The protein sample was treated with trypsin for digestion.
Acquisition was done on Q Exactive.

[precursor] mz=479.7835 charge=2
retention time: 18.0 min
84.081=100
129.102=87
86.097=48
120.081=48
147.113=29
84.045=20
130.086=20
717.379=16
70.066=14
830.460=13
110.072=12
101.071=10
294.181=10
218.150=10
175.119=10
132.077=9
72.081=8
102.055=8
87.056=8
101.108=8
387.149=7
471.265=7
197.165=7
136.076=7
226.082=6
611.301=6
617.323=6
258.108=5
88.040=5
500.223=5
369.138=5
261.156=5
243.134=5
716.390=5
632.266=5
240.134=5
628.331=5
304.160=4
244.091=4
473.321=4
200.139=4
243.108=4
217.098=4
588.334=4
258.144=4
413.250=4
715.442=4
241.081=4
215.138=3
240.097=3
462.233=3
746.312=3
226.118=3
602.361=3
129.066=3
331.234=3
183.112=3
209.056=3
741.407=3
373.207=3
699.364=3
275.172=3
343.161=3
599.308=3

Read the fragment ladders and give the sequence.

From precursor m/z 479.7835 and charge 2+, the neutral mass comes to 957.552 Da.

From a start of water plus a proton (19.018), the y ions read from the C-terminal end:
y1 147.113: +128.095 = K
y2 218.150: +71.037 = A
y3 331.234: +113.084 = L/I
y5 588.334: +257.100 = possibly A + W, or C(+57.02) + P, or E + Q
y6 717.379: +129.045 = E
y7 830.460: +113.081 = L/I
Beyond the last y ion, up to the whole peptide (MH+): 128.10 = K

b ions in order from the N-terminus, measured from a proton (1.007):
b ion 628.331: +627.324 = residues not identified by this step
b ion 741.407: +113.076 = L/I
Mass difference, last b ion to MH+ minus H2O: 199.14 = possibly A + K

That gives KLE(257.100 Da)LAK; these steps do not settle the rest. L stands for leucine or isoleucine, which have the same mass.

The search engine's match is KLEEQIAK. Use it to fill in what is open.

EQ weighs 257.101, for the gap of 257.100.
Peptide mass: 957.549 Da (calculated).

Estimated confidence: secure, 99%
Annotation: {"84.045": "imm. E-H2O", "84.081": "imm. K-NH3", "86.097": "imm. L/I", "101.071": "imm. Q", "101.108": "a1", "102.055": "imm. E", "129.102": "y1-H2O", "130.086": "y1-NH3", "147.113": "y1", "200.139": "y2-H2O", "218.150": "y2", "331.234": "y3", "369.138": "int. EEQ-H2O", "387.149": "int. EEQ", "471.265": "parent-NH3 2+", "588.334": "y5", "611.301": "b5-NH3", "628.331": "b5", "699.364": "y6-H2O", "717.379": "y6", "741.407": "b6", "830.460": "y7"}